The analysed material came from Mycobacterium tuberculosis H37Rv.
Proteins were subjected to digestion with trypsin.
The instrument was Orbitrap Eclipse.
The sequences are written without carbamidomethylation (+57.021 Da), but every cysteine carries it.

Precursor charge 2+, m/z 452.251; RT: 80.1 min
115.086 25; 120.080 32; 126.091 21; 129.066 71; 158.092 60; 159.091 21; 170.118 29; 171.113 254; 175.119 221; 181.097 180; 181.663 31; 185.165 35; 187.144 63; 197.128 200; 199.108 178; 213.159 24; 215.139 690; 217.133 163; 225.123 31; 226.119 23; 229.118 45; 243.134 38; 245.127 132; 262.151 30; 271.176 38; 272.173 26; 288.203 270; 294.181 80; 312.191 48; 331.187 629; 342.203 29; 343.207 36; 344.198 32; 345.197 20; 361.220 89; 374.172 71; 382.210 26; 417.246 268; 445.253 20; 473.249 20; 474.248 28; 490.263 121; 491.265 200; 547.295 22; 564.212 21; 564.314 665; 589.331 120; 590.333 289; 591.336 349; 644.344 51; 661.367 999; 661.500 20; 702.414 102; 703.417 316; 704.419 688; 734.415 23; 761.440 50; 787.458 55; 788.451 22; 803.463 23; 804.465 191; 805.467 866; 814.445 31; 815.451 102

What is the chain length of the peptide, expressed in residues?
Length: 7 residues.

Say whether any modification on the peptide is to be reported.
Negative.

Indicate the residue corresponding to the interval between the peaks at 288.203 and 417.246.
gap=129.043; residue=glutamate (E); residue mass=129.043

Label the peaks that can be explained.
175.119 = y_1 | 288.203 = y_2 | 417.246 = y_3 | 564.314 = y_4 | 661.367 = y_5 | 331.187 = y_5++ | 243.134 = b_2 | 158.092 = y_1-NH3 | 271.176 = y_2-NH3 | 644.344 = y_5-NH3 | 225.123 = b_2-H2O | 215.139 = a_2 | 312.191 = a_3 | 217.133 = internal PF-CO | 245.127 = internal PF | 374.172 = internal PFE | 120.080 = F immonium

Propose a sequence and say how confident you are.
  EIPFELR 0.99

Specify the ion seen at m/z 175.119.
You are looking at y_1 at m/z 175.119, which corresponds to the last residue (R), charge 1+.

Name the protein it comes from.
Flavin-dependent monooxygenase, oxygenase subunit HsaA (hsaA, P9WJA1), residues 313 to 319.

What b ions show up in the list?
b2.

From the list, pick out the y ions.
y1, y2, y3, y4 and y5.